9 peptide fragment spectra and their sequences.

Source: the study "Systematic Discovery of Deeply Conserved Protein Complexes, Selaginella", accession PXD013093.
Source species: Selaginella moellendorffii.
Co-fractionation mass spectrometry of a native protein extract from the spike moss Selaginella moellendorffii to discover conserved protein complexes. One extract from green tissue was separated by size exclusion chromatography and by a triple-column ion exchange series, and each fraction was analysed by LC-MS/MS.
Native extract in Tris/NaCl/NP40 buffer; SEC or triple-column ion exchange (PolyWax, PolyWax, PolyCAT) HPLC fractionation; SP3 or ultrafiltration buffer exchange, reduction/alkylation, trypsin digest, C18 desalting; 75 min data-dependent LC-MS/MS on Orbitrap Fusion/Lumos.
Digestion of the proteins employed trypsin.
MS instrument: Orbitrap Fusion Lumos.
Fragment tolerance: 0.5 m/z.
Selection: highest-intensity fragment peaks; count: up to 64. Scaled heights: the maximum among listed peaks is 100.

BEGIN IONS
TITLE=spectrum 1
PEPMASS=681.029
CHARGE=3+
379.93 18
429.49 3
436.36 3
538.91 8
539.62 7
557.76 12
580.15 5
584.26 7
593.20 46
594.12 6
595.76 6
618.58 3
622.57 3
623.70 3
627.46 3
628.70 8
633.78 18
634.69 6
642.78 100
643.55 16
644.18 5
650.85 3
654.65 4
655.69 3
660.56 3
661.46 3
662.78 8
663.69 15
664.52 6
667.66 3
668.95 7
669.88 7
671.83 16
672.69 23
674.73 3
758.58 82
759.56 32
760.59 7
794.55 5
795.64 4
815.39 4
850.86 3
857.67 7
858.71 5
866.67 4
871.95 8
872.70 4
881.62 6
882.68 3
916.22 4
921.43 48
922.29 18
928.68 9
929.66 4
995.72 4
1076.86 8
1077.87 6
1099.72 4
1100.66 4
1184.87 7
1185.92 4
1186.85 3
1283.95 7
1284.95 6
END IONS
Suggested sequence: TVVLRPENGFAVPEDELR [90%]
Chemical formula: C90H145N25O29 | Bonds covered: 5 of 17 | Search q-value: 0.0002
Assignments: 379.93 y6(2+); 557.76 b10(2+); 593.20 b11(2+); 633.78 b12-18(2+); 642.78 b12(2+); 661.46 y5; 758.58 y6; 759.56 y6 13C; 857.67 y7; 858.71 y7 13C; 921.43 y16(2+); 928.68 y8; 929.66 y8 13C; 1184.87 b11; 1185.92 b11 13C; 1283.95 b12; 1284.95 b12 13C

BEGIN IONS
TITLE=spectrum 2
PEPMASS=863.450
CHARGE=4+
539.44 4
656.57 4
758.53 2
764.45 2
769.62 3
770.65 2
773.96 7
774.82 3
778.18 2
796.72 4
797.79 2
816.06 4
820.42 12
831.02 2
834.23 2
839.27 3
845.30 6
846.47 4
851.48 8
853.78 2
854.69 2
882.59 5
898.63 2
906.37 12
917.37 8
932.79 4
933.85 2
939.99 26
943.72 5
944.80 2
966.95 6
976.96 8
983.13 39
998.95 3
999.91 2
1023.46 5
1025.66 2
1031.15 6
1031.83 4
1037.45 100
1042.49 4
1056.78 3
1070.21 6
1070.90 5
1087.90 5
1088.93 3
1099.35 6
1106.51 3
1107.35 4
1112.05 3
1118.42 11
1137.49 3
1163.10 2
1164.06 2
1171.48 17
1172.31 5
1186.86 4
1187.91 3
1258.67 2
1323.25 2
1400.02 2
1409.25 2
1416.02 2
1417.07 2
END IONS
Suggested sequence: VGSVYETAEELVELVTGKPMDTGLYLGHLTTK [90%]
Chemical formula: C154H248N36O51S | Bonds covered: 1 of 31 | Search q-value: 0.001
Assignments: 851.48 b16-18(2+); 939.99 y26(3+)

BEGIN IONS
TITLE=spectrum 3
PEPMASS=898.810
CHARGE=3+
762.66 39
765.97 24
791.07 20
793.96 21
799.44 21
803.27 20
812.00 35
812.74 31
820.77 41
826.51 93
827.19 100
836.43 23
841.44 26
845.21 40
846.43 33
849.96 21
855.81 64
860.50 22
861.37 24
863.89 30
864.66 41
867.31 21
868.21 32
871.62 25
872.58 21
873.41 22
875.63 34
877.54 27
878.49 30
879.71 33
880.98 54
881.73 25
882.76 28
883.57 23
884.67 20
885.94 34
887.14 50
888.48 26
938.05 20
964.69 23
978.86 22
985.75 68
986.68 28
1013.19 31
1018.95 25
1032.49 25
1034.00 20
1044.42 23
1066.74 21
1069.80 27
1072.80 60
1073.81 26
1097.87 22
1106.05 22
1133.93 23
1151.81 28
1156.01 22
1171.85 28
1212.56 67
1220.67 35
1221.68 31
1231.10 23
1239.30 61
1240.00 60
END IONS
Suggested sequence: ISLAMFHSPLPDTLVSPAANFVNPR [90%]
Chemical formula: C123H192N32O34S | Bonds covered: 9 of 24 | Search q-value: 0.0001
Assignments: 762.66 b14(2+); 812.00 b15(2+); 855.81 b16(2+); 888.48 y8; 985.75 y9; 986.68 y9 13C; 1032.49 b20(2+); 1072.80 y10; 1073.81 y10 13C; 1097.87 b10; 1106.05 b21(2+); 1156.01 y21(2+); 1171.85 y11; 1212.56 b23(2+)

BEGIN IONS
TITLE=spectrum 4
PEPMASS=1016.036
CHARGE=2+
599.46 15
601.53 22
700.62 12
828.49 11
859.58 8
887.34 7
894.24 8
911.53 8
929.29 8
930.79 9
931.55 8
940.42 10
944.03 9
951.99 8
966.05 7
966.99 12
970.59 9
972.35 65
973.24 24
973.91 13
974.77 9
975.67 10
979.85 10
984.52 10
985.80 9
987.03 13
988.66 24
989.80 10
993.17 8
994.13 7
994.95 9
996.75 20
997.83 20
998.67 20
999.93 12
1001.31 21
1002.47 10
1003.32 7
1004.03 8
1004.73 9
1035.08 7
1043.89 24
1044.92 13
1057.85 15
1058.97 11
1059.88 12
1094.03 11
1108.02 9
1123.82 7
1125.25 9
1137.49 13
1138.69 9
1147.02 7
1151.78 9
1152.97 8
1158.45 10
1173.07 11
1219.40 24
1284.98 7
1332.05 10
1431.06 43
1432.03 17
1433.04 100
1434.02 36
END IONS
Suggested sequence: KNLGWPYEPFVVPEEVK [90%]
Chemical formula: C98H143N21O26 | Bonds covered: 5 of 16 | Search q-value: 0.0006
Assignments: 599.46 b5; 601.53 y5; 700.62 y6; 859.58 b7; 970.59 b8-18; 988.66 b8; 989.80 b8 13C; 1043.89 y9; 1044.92 y9 13C; 1332.05 b11; 1431.06 b12; 1432.03 b12 13C; 1433.04 y12; 1434.02 y12 13C

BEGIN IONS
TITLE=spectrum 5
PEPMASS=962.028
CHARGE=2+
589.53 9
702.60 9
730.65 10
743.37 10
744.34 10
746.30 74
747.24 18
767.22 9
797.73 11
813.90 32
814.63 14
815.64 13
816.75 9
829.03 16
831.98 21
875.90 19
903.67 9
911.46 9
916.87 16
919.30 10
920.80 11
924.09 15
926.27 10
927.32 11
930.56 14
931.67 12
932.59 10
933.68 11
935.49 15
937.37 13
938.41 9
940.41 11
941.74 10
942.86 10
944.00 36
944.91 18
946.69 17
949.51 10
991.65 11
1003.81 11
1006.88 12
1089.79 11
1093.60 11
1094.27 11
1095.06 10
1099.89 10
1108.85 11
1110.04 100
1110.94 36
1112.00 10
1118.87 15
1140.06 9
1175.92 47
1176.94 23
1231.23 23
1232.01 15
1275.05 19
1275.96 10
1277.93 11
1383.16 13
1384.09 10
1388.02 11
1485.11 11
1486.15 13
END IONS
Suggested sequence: ATSIYIVGDSTLINSAVAK [99%]
Chemical formula: C85H143N21O29 | Bonds covered: 9 of 18 | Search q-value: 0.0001
Assignments: 589.53 y6; 702.60 y7; 730.65 b7-18; 797.73 y8-18; 916.87 y9; 920.80 b9; 1003.81 y10; 1108.85 b11; 1118.87 y11; 1175.92 y12; 1176.94 y12 13C; 1275.05 y13; 1275.96 y13 13C; 1388.02 y14

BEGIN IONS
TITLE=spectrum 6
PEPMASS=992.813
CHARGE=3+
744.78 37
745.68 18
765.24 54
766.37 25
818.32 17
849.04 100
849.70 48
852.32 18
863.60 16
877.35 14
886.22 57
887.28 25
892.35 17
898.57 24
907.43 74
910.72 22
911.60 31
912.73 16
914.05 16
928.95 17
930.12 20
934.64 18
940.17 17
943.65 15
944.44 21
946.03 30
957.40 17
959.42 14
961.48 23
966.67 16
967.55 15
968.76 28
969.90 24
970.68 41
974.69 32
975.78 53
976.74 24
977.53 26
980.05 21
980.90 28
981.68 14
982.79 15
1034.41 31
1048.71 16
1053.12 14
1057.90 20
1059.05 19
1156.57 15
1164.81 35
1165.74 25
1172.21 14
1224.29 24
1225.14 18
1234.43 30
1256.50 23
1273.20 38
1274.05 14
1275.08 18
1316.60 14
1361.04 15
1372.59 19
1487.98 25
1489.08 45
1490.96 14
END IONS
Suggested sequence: TSDEPPHVEGDPVKVDAGHVGVEDYISK [90%]
Chemical formula: C129H198N34O47 | Bonds covered: 9 of 27 | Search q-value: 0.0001
Assignments: 849.04 y24(3+); 852.32 b16(2+); 863.60 b8; 907.43 y17(2+); 910.72 y8; 974.69 b9-18; 975.78 b19-18(2+); 1034.41 b20(2+); 1057.90 y20(2+); 1164.81 b11; 1165.74 b11 13C; 1224.29 y23(2+); 1234.43 b24(2+); 1275.08 y12; 1361.04 b13; 1372.59 b26(2+); 1489.08 y14 or b14

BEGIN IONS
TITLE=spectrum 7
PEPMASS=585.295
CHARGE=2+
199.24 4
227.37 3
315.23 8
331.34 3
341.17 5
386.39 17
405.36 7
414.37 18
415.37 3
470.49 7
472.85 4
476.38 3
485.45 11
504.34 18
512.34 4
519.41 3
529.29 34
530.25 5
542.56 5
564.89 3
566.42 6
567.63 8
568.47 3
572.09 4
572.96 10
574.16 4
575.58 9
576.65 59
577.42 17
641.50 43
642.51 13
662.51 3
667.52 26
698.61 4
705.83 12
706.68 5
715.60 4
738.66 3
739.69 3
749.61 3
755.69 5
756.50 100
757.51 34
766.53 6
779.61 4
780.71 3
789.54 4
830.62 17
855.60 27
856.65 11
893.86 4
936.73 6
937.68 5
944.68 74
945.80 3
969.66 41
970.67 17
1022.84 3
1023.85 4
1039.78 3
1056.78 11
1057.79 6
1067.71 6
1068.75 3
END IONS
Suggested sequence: LSNVDPYFSK [99%]
Chemical formula: C54H80N12O17 | Bonds covered: 7 of 9 | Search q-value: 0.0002
Assignments: 315.23 b3; 386.39 a4; 414.37 b4; 415.37 b4 13C; 485.45 y8(2+); 512.34 b5-17; 576.65 prec-18(2+); 641.50 y5; 642.51 y5 13C; 756.50 y6; 757.51 y6 13C; 789.54 b7; 855.60 y7; 856.65 y7 13C; 936.73 b8; 969.66 y8; 970.67 y8 13C; 1056.78 y9; 1057.79 y9 13C

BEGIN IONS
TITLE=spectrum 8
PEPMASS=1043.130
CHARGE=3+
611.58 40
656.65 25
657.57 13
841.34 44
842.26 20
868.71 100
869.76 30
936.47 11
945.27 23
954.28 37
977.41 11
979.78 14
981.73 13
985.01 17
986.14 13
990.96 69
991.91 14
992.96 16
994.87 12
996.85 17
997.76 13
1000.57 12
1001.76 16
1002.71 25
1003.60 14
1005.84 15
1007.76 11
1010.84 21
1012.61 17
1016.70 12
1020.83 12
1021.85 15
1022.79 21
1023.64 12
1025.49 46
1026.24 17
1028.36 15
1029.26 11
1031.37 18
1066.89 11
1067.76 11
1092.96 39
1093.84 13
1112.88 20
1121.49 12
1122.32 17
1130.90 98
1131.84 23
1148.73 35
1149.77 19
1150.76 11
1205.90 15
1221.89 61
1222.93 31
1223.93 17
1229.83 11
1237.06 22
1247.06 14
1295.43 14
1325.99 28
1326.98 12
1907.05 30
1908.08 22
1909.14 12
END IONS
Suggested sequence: EGEGHFGWTFPSSDNEEPGAQPDPINNAK [90%]
Chemical formula: C136H191N37O49 | Bonds covered: 9 of 28 | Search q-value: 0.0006
Assignments: 611.58 y12(2+); 656.65 y6; 868.71 y8; 869.76 y8 13C; 945.27 b17-18(2+); 954.28 b17(2+); 996.85 y9; 997.76 y9 13C; 1000.57 y28(3+); 1001.76 b9; 1002.71 b18(2+); 1031.37 b19(2+); 1066.89 b20(2+); 1067.76 y10; 1130.90 b21(2+); 1148.73 b10; 1149.77 b10 13C; 1221.89 y12; 1222.93 y12 13C; 1907.05 b17; 1908.08 b17 13C

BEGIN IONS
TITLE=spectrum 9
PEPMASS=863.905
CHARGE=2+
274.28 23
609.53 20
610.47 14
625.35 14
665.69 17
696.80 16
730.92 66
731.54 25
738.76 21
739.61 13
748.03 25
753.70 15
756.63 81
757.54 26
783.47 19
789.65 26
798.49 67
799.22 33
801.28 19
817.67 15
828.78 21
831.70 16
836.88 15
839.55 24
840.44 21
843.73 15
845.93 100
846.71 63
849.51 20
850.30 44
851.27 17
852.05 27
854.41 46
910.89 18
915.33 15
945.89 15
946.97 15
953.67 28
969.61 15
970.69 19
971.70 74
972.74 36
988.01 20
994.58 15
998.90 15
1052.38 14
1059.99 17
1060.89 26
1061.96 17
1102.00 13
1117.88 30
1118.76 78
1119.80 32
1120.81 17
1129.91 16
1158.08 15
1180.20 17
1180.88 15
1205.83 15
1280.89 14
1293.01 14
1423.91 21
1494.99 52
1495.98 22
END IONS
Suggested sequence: TFPTYFDVFSSMATL [99%]
Chemical formula: C82H115N15O24S | Bonds covered: 8 of 14 | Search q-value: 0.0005
Assignments: 609.53 y6; 610.47 b5; 756.63 y7; 757.54 b6; 854.41 prec-18(2+); 953.67 b8-18; 970.69 y9; 971.70 b8; 972.74 b8 13C; 1117.88 y10; 1118.76 b9; 1119.80 b9 13C; 1205.83 b10; 1280.89 y11; 1423.91 b12; 1494.99 b13; 1495.98 b13 13C